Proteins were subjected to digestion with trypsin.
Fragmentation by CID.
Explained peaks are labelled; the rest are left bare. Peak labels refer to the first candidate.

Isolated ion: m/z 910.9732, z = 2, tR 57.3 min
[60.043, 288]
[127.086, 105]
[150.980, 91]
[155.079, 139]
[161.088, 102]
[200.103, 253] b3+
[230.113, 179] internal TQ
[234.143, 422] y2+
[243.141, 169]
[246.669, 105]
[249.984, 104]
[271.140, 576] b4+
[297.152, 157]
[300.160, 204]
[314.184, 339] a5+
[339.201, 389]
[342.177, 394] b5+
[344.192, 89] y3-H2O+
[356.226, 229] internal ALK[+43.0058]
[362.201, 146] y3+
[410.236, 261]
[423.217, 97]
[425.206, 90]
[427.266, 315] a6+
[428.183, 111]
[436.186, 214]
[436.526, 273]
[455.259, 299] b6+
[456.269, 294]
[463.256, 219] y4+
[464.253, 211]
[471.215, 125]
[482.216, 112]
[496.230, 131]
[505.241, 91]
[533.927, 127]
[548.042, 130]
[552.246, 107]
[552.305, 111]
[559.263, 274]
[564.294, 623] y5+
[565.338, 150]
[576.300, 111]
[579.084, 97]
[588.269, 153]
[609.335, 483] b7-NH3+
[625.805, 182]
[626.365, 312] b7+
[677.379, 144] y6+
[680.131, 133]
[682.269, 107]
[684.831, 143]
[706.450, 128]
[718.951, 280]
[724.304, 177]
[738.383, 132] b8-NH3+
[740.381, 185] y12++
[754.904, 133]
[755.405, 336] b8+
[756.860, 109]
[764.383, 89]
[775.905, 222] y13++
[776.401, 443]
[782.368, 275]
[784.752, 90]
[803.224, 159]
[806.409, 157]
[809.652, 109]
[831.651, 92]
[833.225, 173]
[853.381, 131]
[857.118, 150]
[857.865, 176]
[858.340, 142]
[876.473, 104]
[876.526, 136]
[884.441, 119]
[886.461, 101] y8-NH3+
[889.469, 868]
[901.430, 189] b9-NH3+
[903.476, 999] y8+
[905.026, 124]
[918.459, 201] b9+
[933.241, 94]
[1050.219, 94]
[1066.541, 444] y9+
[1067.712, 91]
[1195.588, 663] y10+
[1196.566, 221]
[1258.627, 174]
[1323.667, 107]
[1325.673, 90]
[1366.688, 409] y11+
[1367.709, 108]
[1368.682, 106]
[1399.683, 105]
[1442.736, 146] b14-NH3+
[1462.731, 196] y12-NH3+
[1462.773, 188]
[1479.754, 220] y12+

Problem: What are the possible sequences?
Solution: GAAAALK[+43.0058]EYPEITTQSK - probable